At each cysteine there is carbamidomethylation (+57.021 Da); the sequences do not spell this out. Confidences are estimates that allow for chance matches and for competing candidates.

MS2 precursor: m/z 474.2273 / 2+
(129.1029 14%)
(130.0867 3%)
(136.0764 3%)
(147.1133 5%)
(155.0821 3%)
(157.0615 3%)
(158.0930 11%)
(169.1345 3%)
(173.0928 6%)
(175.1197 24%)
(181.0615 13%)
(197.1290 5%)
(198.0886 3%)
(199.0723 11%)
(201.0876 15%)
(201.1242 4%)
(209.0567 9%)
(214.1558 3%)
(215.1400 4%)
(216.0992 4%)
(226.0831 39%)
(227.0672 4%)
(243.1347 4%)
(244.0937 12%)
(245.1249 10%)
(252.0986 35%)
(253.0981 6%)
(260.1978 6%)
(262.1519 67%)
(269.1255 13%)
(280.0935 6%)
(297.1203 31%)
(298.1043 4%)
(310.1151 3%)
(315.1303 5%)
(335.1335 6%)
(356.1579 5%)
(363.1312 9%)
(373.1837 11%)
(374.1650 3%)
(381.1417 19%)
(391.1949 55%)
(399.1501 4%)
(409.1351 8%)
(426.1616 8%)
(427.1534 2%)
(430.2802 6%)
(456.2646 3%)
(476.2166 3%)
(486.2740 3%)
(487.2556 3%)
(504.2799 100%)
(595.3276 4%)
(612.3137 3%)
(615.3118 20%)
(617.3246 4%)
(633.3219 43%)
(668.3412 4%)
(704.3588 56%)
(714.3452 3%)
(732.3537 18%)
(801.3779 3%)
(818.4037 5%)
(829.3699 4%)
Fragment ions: 175.1197 [y1+ +R], 262.1519 [y2+ +S], 391.1949 [y3+ +E], 504.2799 [y4+ +L], 633.3219 [y5+ +E], 704.3588 [y6+ +A], 818.4037 [y7+ +N], 244.0937 [b2+ +EN], 315.1303 [b3+ +A], 158.0930 [y1-NH3+], 245.1249 [y2-NH3+], 373.1837 [y3-H2O+], 374.1650 [y3-NH3+], 486.2740 [y4-H2O+], 487.2556 [y4-NH3+], 615.3118 [y5-H2O+], 801.3779 [y7-NH3+], 226.0831 [b2-H2O+], 227.0672 [b2-NH3+], 297.1203 [b3-H2O+], 298.1043 [b3-NH3+], 426.1616 [b4-H2O+], 216.0992 [a2+], 173.0928 [int(AE-CO)], 201.0876 [int(AE)], 215.1400 [int(EL-CO)], 243.1347 [int(EL)]
Candidates:
  ENAELESR (0.99)
Mods: none | Calculated monoisotopic mass: 946.4356 Da | Error: +4.7 ppm | Intensity explained: 68% | Bond coverage: 7 of 7 | Precursor neutral mass: 946.440 Da | Residues whose order the peaks leave open: none

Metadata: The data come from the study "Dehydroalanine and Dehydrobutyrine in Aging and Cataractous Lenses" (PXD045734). The sample was taken from Homo sapiens. Sample conditions: material: lens fiber cells; extract: urea-insoluble fraction; lens region: outer nucleus. Proteins were subjected to digestion with trypsin. The fragmentation method was HCD, and the measurements were made on Q Exactive.